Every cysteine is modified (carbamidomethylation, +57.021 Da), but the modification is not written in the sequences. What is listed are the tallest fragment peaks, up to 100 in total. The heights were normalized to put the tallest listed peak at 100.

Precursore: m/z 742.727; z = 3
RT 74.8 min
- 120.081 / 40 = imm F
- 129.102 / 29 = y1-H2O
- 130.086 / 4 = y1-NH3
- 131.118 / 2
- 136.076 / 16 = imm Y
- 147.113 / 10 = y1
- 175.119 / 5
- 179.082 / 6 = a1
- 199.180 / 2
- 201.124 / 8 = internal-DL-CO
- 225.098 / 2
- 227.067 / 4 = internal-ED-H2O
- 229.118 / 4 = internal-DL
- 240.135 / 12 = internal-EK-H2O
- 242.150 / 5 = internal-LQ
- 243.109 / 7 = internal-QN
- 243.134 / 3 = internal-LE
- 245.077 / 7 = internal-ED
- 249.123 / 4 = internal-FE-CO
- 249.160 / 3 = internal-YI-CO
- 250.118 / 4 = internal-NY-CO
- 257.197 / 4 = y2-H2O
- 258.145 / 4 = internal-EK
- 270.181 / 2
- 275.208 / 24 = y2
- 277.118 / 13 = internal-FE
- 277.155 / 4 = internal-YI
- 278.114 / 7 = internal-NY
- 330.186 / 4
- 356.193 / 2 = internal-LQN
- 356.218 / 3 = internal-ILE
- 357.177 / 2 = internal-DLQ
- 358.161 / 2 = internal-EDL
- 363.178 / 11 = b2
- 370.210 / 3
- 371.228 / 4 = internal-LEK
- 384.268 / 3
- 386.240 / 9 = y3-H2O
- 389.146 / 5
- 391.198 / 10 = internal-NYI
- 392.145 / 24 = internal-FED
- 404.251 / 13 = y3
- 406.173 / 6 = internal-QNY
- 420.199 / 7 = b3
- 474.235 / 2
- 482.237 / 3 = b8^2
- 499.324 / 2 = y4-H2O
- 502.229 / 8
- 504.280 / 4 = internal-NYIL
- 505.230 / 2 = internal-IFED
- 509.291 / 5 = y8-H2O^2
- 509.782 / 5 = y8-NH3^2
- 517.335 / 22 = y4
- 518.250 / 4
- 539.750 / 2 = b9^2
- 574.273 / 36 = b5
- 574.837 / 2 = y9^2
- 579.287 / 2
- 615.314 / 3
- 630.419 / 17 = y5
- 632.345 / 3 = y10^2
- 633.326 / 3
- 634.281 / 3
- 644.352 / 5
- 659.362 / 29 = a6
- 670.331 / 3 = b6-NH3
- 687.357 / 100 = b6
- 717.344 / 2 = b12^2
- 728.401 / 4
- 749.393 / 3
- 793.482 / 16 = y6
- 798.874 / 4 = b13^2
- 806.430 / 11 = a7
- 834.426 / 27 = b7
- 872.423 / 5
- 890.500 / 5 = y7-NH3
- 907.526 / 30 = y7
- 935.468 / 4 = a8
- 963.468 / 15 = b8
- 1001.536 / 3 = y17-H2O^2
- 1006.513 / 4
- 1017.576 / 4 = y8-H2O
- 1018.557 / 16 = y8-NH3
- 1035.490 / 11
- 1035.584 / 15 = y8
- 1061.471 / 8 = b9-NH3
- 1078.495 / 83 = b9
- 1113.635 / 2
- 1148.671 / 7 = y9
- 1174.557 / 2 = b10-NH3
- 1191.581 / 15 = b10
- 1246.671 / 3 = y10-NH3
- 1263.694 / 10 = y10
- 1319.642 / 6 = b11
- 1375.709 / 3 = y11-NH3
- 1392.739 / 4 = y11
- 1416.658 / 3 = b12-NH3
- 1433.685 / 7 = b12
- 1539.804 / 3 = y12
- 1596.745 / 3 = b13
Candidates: {"[+43.0058]-YRGPGIFEDLQNYILEKK": 0.99}
Calculated mass: 2225.1481 Da
Matched intensity: 91%
Backbone bonds with an ion: 15 of 17
Source protein: Thioredoxin-related transmembrane protein 4 (TMX4, Q9H1E5)
Location: 122-139
Order not shown by the fragments: Y1-R2, P4-G5

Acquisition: The sample was sourced from Homo sapiens. Recorded for this sample: clinical group: histologically normal; time: adult; material: natural killer cells; extract: basic reversed-phase peptide fractionation; method: basic reversed-phase fractionation, LTQ Orbitrap Elite; fraction: 13. Enzymatic digestion was performed using trypsin. The data were collected using HCD fragmentation.